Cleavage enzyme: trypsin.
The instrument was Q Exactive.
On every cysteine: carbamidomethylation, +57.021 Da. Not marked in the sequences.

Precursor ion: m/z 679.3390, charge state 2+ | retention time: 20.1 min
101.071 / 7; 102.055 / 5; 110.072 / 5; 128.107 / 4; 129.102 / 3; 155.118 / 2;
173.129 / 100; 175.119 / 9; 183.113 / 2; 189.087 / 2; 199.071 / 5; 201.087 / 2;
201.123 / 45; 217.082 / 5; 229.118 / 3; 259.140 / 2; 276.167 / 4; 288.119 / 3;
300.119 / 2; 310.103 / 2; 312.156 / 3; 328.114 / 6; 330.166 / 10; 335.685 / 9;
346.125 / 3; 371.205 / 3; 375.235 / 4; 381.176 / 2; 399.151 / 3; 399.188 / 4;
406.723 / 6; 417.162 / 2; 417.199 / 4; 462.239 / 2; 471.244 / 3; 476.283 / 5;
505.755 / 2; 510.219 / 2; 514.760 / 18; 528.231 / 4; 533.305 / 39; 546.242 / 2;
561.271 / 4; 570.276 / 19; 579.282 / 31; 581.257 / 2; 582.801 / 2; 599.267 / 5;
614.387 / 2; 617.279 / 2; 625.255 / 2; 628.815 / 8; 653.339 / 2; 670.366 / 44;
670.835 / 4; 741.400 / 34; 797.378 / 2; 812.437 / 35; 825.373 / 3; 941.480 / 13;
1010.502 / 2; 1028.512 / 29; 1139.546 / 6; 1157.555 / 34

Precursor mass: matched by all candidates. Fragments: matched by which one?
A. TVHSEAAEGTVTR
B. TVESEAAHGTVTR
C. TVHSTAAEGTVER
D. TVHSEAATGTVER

B, i.e. TVESEAAHGTVTR.

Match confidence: 0.99
Matched peaks: 102.055 is imm E | 110.072 is imm H | 173.129 is a2 | 175.119 is y1 | 183.113 is b2-H2O | 189.087 is int. ES-CO | 199.071 is int. ES-H2O | 201.087 is int. EA | 201.123 is b2 | 217.082 is int. ES | 229.118 is int. VE | 259.140 is y2-NH3 | 276.167 is y2 | 288.119 is int. SEA | 312.156 is b3-H2O | 328.114 is int. ESE-H2O | 330.166 is b3 | 335.685 is y6^2+ | 346.125 is int. ESE | 371.205 is y7^2+ | 375.235 is y3 | 399.188 is b4-H2O | 406.723 is y8^2+ | 417.162 is int. ESEA | 417.199 is b4 | 462.239 is y9-H2O^2+ | 471.244 is y9^2+ | 476.283 is y4 | 505.755 is y10-H2O^2+ | 514.760 is y10^2+ | 528.231 is b5-H2O | 533.305 is y5 | 546.242 is b5 | 570.276 is y11-H2O^2+ | 579.282 is y11^2+ | 599.267 is b6-H2O | 617.279 is b6 | 628.815 is y12^2+ | 653.339 is y6-NH3 | 670.366 is y6 | 741.400 is y7 | 797.378 is a8 | 812.437 is y8 | 825.373 is b8 | 941.480 is y9 | 1010.502 is y10-H2O | 1028.512 is y10 | 1139.546 is y11-H2O | 1157.555 is y11